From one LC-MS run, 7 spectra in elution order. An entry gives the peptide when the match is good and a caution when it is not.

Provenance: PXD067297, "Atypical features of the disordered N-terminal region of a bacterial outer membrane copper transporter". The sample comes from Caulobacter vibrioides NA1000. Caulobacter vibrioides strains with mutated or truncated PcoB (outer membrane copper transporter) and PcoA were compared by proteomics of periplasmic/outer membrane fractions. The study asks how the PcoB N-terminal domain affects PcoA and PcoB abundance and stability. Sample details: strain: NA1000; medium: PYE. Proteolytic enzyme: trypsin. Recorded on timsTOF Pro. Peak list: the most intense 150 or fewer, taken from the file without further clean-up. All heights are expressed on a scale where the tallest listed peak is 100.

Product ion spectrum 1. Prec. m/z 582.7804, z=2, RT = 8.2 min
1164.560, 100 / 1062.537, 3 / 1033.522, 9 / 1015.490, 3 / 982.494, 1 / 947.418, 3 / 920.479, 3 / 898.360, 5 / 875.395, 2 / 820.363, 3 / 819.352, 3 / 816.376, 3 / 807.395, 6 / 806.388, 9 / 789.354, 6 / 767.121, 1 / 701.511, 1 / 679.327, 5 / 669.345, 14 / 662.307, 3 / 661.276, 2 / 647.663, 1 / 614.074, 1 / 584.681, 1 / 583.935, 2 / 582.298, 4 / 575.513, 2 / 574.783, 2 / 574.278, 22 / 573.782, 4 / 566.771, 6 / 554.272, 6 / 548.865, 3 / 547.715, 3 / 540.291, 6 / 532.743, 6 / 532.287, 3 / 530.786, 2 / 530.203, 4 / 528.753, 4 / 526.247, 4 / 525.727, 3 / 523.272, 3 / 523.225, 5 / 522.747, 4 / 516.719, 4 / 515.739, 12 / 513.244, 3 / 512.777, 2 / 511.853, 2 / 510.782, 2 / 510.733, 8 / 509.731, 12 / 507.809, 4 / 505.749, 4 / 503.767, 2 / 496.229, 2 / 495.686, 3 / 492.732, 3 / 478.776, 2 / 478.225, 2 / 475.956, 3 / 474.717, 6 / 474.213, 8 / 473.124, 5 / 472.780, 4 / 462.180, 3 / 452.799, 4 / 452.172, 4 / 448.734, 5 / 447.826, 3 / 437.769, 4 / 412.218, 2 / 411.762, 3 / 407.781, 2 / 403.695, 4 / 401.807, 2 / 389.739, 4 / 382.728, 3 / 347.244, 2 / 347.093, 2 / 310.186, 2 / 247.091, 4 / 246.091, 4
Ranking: {"MNIHEH[Carbamidomethyl]QAK": "75%", "none of these": "25%"}
Ions assigned:
- 246.09: b(2)
- 403.70: y(6) 2+
- 474.21: b(7) 2+
- 474.72: b(7) 2+ isotope
- 478.23: b(4)-H2O
- 496.23: b(4)
- 509.73: b(8) 2+
- 523.23: internal EH[Carbamidomethyl]QA
- 523.27: y(4)-NH3
- 540.29: y(4)
- 573.78: precursor-H2O 2+
- 574.28: precursor-NH3 2+
- 574.78: precursor-NH3 2+ isotope
- 789.35: y(6)-NH3
- 806.39: y(6)
- 807.40: y(6) isotope
- 819.35: b(6)
- 947.42: b(7)
- 1033.52: y(8)
- 1164.56: precursor

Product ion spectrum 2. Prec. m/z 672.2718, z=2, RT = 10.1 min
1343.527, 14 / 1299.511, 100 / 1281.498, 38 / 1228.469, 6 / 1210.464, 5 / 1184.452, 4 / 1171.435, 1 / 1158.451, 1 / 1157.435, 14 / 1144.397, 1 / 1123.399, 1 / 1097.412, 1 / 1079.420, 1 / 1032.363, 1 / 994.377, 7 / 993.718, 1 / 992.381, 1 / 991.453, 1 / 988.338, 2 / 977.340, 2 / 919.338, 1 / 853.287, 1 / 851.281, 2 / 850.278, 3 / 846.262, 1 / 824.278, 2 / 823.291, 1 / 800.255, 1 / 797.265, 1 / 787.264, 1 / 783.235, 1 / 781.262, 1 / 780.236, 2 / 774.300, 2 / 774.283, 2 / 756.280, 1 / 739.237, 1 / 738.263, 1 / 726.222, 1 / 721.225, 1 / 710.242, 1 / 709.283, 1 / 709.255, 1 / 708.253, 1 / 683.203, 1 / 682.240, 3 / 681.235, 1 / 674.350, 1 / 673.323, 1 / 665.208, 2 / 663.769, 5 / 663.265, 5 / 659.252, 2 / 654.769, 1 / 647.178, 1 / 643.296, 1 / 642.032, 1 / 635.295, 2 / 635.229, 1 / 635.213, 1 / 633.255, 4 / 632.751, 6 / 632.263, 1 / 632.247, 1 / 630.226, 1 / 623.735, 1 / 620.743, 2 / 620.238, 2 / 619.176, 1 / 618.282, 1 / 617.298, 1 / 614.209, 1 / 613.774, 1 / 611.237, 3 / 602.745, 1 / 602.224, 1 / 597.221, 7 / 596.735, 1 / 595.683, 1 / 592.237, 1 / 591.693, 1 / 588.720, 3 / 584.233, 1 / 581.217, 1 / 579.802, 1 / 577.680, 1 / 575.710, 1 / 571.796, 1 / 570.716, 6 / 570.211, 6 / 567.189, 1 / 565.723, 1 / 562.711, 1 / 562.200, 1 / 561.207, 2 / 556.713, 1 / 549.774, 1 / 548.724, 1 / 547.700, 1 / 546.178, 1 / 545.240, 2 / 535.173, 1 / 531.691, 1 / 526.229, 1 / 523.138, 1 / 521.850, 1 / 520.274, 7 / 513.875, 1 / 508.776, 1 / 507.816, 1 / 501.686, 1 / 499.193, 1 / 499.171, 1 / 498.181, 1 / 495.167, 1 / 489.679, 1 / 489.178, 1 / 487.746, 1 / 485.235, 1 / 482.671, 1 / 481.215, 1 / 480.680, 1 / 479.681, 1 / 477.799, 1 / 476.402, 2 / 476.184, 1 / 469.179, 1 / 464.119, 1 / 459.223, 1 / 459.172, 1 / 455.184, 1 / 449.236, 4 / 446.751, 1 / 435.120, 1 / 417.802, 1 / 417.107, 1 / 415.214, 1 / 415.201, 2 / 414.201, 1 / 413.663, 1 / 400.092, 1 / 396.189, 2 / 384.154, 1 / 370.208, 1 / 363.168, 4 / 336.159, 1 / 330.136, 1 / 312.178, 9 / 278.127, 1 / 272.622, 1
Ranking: {"AAYTYDDAHHR and an aluminium ion in place of three protons (+23.958 Da), position not fixed by the fragments": "40%", "none of these": "60%"}
Ions assigned:
- 312.18: y(2)
- 330.14: y(5) 2+
- 449.24: y(3)
- 469.18: y(7) 2+
- 520.27: y(4)
- 592.24: y(9)-H2O 2+
- 659.25: y(5)
- 663.27: precursor-H2O 2+
- 663.77: precursor-NH3 2+
- 756.28: y(6)-H2O
- 774.28: y(6)
- 824.28: b(7)
- 919.34: y(7)-H2O
- 1032.36: b(9)
- 1184.45: y(9)-NH3
- 1343.53: precursor

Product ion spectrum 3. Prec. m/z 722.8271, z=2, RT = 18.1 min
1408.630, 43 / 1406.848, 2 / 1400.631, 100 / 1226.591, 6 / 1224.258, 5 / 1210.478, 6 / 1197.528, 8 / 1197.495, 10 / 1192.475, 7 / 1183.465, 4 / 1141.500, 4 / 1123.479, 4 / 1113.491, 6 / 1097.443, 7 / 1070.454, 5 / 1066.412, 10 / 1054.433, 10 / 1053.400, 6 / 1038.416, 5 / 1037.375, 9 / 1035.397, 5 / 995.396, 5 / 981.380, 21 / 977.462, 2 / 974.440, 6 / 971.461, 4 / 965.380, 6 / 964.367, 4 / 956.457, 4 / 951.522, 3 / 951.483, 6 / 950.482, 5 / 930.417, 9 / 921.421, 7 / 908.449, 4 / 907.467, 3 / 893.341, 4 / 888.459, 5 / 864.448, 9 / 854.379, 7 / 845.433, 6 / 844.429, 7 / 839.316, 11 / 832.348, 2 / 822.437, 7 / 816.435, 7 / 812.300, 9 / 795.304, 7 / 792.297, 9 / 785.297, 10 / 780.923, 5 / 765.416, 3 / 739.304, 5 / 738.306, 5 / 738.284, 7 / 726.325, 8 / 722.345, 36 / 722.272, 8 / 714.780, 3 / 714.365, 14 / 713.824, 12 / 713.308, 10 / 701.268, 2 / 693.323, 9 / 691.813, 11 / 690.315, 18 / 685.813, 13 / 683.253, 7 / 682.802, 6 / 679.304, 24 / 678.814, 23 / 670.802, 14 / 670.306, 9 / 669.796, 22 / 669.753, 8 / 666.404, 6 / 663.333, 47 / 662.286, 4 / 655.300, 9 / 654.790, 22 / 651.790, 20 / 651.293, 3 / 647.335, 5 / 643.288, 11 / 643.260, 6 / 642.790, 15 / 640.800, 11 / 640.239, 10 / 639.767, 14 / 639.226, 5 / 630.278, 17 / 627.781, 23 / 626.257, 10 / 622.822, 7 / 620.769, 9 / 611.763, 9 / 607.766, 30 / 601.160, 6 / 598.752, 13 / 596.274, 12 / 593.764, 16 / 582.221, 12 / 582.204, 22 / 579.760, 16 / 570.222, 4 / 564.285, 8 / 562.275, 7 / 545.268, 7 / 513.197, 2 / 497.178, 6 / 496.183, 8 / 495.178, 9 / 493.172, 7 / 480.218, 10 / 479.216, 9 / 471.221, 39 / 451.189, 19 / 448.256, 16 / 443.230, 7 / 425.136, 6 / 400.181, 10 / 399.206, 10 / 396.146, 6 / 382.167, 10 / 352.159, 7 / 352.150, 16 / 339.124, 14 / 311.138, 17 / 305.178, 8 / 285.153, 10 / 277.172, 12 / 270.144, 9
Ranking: unassigned

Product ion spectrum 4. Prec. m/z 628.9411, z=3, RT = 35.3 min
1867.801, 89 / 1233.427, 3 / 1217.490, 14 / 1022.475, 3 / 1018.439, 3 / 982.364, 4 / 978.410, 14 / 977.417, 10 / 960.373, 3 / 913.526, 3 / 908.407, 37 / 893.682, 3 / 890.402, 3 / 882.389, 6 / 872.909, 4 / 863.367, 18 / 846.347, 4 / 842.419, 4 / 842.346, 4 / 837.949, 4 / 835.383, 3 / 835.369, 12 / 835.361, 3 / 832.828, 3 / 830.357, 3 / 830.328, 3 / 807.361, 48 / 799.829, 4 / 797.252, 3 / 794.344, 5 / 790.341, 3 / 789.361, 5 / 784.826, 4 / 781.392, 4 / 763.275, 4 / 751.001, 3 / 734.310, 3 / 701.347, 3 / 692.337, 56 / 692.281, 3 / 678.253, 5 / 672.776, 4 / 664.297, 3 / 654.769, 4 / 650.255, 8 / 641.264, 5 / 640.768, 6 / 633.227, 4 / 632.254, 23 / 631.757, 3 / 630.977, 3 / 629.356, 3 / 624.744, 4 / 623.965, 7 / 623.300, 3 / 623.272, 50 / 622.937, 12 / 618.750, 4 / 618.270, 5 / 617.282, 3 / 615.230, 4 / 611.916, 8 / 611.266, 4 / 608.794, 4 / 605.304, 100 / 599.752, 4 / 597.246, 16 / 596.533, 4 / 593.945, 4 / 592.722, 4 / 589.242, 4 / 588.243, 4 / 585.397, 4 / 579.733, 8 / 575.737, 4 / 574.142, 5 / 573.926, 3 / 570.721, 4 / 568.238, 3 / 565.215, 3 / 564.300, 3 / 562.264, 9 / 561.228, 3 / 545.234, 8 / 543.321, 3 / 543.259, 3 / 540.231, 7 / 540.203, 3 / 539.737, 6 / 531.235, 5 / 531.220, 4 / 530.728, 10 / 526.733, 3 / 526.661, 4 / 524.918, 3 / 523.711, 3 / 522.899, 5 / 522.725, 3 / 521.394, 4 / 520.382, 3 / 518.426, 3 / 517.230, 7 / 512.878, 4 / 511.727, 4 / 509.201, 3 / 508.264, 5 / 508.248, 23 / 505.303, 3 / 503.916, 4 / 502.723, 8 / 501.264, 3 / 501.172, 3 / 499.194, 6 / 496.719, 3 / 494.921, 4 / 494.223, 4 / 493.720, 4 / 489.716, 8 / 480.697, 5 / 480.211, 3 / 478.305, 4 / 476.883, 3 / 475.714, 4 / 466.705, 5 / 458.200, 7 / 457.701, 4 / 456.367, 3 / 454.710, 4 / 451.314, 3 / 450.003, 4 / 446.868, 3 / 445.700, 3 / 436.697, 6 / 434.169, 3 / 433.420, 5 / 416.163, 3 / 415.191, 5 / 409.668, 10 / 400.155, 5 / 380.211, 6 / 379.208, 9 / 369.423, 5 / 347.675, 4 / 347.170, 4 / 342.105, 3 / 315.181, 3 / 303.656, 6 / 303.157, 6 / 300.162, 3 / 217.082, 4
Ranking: {"GKNDFD[Dehydrated]GFNTDSPEFGR": "85%", "none of these": "15%"}
Modified residues: dehydration on D6; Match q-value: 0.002; Protein: Vitamin B12 receptor (CCNA_01826, A0A0H3C7I0); Residues: 256-272
Ions assigned:
- 217.08: internal TD
- 300.16: b(3)
- 303.16: y(5) 2+
- 379.21: y(3)
- 415.19: b(4)
- 445.70: y(8)-H2O 2+
- 454.71: y(8) 2+
- 480.21: b(9)-H2O 2+
- 480.70: b(9)-NH3 2+
- 502.72: y(9)-H2O 2+
- 508.25: y(4)
- 511.73: y(9) 2+
- 530.73: b(10)-H2O 2+
- 531.22: b(10)-NH3 2+
- 539.74: b(10) 2+
- 545.23: b(5)-NH3
- 562.26: b(5)
- 588.24: b(11)-H2O 2+
- 597.25: b(11) 2+
- 605.30: y(5)
- 622.94: precursor-H2O 3+
- 623.27: precursor-NH3 3+
- 631.76: b(12)-H2O 2+
- 632.25: b(12)-NH3 2+
- 640.77: b(12) 2+
- 641.26: b(12) 2+ isotope
- 692.34: y(6)
- 784.83: y(14)-NH3 2+
- 789.36: y(7)-H2O
- 790.34: y(7)-NH3
- 807.36: y(7)
- 835.37: a(8)
- 846.35: b(8)-NH3
- 863.37: b(8)
- 890.40: y(8)-H2O
- 908.41: y(8)
- 960.37: b(9)-NH3
- 977.42: b(9)

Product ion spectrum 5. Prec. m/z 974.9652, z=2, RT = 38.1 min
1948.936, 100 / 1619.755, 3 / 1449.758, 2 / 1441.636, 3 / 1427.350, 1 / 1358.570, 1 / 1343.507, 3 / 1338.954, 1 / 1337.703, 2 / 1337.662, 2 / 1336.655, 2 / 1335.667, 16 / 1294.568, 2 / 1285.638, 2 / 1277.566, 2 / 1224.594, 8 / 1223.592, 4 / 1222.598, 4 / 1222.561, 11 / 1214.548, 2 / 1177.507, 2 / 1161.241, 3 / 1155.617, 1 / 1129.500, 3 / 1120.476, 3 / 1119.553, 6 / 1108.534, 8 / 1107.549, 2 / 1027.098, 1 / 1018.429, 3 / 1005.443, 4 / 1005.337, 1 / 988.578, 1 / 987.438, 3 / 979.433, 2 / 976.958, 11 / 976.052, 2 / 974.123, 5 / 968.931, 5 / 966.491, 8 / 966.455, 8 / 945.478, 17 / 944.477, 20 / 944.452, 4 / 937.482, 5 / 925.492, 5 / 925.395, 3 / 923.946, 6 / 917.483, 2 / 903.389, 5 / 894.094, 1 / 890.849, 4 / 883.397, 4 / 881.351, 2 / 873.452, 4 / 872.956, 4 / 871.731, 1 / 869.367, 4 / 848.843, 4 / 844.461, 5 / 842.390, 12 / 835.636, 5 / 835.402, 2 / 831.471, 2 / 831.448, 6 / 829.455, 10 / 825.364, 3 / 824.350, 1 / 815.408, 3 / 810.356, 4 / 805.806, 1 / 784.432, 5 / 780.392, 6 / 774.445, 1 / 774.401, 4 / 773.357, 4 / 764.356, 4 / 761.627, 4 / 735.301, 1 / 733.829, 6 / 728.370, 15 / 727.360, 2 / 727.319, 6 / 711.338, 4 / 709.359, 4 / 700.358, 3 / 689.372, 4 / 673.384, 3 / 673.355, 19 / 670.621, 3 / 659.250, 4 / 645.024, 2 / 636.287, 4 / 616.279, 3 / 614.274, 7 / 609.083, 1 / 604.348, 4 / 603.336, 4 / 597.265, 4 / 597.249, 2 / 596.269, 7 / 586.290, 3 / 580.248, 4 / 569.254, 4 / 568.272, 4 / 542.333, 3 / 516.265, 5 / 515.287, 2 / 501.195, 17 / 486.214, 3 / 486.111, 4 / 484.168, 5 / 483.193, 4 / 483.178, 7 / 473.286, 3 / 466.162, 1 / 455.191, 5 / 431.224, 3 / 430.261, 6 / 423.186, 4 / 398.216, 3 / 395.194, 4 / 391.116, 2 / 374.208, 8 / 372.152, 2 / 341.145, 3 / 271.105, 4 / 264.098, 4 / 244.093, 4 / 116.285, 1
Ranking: {"QQDQ[Deamidated]LIDYDGVAEVAQR": "80%", "QQ[Deamidated]DQLIDYDGVAEVAQR": "15%"}
Protein: Serine hydroxymethyltransferase (glyA, Q9A8J6); Residues: 156-172
Ions assigned for the first candidate:
- 372.15: b(3)
- 374.21: y(3)
- 473.29: y(4)
- 483.18: b(4)-H2O
- 484.17: b(4)-NH3
- 501.20: b(4)
- 596.27: b(5)-H2O
- 597.25: b(5)-NH3
- 614.27: b(5)
- 673.36: y(6)
- 709.36: b(6)-H2O
- 727.36: b(6)
- 780.39: y(14)-H2O 2+
- 825.36: b(7)-NH3
- 829.46: y(8)
- 842.39: b(7)
- 944.48: y(9)
- 945.48: y(9) isotope
- 966.46: precursor-NH3 2+
- 987.44: b(8)-H2O
- 1005.44: b(8)
- 1107.55: y(10)
- 1120.48: b(9)
- 1177.51: b(10)
- 1222.56: y(11)
- 1335.67: y(12)

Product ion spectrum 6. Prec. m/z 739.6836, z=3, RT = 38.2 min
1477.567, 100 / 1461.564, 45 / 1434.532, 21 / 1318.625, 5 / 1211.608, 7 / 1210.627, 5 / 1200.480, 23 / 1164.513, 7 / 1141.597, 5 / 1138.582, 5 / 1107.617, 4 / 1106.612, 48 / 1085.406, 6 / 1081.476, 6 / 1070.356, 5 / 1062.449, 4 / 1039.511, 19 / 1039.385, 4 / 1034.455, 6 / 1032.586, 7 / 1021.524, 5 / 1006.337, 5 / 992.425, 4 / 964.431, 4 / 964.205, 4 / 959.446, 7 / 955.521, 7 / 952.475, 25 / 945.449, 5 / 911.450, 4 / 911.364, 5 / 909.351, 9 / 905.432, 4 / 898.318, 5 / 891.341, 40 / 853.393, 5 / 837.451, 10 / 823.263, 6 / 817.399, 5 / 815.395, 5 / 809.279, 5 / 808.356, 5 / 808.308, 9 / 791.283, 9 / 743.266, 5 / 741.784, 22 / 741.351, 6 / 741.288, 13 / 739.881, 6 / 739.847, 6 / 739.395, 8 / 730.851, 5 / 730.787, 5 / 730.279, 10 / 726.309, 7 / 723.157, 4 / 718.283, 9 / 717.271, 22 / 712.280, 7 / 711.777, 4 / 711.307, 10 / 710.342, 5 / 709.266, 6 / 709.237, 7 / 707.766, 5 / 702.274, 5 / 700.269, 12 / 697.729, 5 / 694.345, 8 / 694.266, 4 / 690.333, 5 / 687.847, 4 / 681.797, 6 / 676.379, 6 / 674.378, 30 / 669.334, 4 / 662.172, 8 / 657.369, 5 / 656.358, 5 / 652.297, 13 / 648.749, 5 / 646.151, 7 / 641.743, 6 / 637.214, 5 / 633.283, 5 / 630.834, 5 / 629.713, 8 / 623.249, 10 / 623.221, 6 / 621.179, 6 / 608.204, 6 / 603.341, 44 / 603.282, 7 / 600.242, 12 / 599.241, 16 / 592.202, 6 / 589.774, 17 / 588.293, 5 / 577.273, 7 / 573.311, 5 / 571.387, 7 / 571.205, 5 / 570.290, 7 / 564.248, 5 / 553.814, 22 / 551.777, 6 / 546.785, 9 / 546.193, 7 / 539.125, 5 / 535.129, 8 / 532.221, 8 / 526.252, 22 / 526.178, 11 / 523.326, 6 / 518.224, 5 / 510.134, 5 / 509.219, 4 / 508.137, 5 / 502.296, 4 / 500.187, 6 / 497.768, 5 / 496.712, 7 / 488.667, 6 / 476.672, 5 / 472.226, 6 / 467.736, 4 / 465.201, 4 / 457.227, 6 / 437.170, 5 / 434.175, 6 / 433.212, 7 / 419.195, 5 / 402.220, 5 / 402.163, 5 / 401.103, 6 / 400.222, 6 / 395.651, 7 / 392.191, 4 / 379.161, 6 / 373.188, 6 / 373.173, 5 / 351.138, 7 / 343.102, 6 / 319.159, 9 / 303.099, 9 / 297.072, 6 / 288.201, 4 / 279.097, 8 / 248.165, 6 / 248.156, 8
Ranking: {"TYNN[Deamidated]EANTVAVSDYATVDLR": "65%", "TYN[Deamidated]NEANTVAVSDYATVDLR": "10%", "TYNNEAN[Deamidated]TVAVSDYATVDLR": "10%"}
Protein: Vitamin B12 receptor (CCNA_01826, A0A0H3C7I0); Residues: 587-606
Ions assigned for the first candidate:
- 288.20: y(2)
- 379.16: b(3)
- 467.74: y(8)-H2O 2+
- 502.30: y(4)
- 603.34: y(5)
- 623.22: b(5)
- 656.36: y(6)-H2O
- 657.37: y(6)-NH3
- 674.38: y(6)
- 694.27: b(6)
- 791.28: b(7)-NH3
- 808.31: b(7)
- 837.45: y(7)
- 891.34: b(8)-H2O
- 909.35: b(8)
- 952.48: y(8)
- 1039.51: y(9)
- 1062.45: b(10)-NH3
- 1138.58: y(10)

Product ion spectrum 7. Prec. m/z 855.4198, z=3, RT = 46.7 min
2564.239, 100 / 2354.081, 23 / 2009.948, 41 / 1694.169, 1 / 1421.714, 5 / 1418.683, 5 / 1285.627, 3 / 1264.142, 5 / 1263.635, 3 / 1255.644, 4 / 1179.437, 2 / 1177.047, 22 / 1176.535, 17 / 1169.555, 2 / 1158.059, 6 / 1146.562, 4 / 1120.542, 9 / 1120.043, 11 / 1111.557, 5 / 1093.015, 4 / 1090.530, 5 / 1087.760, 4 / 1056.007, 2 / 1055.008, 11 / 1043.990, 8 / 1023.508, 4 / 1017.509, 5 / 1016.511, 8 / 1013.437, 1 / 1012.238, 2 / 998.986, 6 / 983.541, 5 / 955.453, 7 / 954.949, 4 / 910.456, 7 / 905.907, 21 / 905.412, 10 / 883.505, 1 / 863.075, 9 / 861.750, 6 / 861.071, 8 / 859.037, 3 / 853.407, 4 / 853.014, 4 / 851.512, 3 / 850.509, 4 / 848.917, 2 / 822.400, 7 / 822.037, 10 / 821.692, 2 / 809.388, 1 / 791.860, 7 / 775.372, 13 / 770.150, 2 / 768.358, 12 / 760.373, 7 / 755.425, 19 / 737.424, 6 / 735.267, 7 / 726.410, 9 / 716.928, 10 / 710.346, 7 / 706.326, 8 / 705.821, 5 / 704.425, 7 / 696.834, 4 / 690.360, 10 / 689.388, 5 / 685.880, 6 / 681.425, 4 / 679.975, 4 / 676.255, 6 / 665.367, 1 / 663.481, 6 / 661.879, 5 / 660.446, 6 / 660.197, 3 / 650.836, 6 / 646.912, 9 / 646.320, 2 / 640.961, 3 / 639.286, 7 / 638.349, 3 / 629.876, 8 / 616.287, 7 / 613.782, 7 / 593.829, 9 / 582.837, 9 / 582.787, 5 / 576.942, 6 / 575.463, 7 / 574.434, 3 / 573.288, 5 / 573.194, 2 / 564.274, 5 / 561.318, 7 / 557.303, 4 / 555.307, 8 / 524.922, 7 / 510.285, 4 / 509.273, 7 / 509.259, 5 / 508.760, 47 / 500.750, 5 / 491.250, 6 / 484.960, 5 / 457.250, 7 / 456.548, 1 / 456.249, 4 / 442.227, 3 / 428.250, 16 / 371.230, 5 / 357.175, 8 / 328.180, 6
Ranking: unknown